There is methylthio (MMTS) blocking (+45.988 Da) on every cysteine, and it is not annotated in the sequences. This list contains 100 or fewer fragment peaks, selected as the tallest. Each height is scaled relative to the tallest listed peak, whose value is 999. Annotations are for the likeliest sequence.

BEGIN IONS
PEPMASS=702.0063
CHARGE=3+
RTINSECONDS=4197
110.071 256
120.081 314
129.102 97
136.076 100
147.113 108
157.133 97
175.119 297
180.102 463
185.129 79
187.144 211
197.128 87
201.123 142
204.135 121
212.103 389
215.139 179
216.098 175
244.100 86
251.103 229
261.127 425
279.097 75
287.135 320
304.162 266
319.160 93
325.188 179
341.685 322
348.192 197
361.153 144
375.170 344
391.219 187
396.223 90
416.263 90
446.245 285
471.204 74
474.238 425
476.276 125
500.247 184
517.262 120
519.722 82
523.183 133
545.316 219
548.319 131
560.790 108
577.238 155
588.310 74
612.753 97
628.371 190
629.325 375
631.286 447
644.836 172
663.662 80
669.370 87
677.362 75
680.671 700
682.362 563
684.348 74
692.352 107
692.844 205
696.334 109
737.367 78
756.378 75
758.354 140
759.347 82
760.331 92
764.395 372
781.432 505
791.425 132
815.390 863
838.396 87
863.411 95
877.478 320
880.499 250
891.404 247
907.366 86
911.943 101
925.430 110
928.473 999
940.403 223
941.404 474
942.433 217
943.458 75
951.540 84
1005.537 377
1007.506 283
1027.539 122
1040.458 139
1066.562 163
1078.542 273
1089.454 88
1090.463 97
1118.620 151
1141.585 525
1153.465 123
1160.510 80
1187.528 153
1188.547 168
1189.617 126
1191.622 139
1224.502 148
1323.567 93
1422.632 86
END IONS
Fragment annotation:
m/z 110.071: Imm-H
m/z 136.076: Imm-Y
m/z 175.119: y1
m/z 341.685: y5 2+
m/z 391.219: y6 2+
m/z 416.263: y3
m/z 476.276: y8 2+
m/z 500.247: b4
m/z 519.722: b8 2+
m/z 523.183: internal PYM[Oxidation]D
m/z 577.238: b9 2+
m/z 612.753: b10 2+
m/z 631.286: b5
m/z 663.662: y16 3+
m/z 680.671: precursor-CH4SO 3+
m/z 682.362: y5
m/z 696.334: precursor-NH3 3+
m/z 737.367: y12 2+
m/z 781.432: y6
m/z 863.411: a7
m/z 880.499: y7
m/z 891.404: b7
m/z 951.540: y8
m/z 1066.562: y9
m/z 1153.465: b9
m/z 1160.510: b10-CH4SO
m/z 1224.502: b10
m/z 1323.567: b11
m/z 1422.632: b12
Call: DRLDMPYM[Oxidation]DAVVHEIQR (0.99)
Elemental formula: C89H142N26O29S2
Mass error: +4.4 ppm
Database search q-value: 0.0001
Protein: Cytochrome P450 2E1 (Cyp2e1, P05182)
Location: 343-359
Residues whose order the peaks leave open: R2-D4, P6-Y7, H13-E14, I15-Q16
Apparently also in the isolation window: TNALQISEPLYR (2+), giving b2 216.098, b3 287.135, y4 548.319, y5 677.362, y6 764.395, y7 877.478, y8 1005.537, y9 1118.620

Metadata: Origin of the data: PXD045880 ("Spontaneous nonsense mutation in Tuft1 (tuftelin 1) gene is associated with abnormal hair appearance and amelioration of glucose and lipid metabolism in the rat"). Species: Rattus norvegicus. Experimental condition: strain: BXH6 recombinant inbred; material: liver; genotype: Tuft1 nonsense mutant. Digest: trypsin. Spectra were acquired by HCD fragmentation; the instrument was Orbitrap Exploris 480.